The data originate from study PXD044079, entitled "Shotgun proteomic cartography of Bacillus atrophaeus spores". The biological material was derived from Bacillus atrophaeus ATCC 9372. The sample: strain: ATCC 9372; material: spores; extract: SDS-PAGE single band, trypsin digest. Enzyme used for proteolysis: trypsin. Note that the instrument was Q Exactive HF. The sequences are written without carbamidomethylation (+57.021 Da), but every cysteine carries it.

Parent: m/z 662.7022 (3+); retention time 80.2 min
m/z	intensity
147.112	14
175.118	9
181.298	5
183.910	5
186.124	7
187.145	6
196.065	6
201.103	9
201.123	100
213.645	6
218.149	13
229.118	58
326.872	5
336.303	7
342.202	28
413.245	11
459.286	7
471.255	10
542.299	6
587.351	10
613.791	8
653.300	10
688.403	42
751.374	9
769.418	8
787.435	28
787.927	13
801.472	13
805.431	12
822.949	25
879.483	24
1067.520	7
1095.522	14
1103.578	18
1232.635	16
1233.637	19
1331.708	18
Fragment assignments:
- y_1, 147.112
- y_2, 218.149
- y_4, 459.286
- y_5, 587.351
- y_6, 688.403
- y_7, 801.472
- y_12, 1232.635
- y_13, 1331.708
- y_16++, 787.435
- y_17++, 822.949
- y_18++, 879.483
- b_2, 229.118
- b_3, 342.202
- b_4, 413.245
- b_12-NH3, 1067.520
- a_2, 201.123
- int(GK), 186.124
- int(ITQQ), 471.255
- y_12 iso1, 1233.637
Candidate peptides:
  DILAGGKVEGGSTITQQLAK [confident]
PTMs: none; Elemental formula: C85H148N24O30; Calculated mass: 1985.0793 Da; Mass error: +2.7 ppm; Bond coverage: 11 of 19; Protein's organism: Bacillus atrophaeus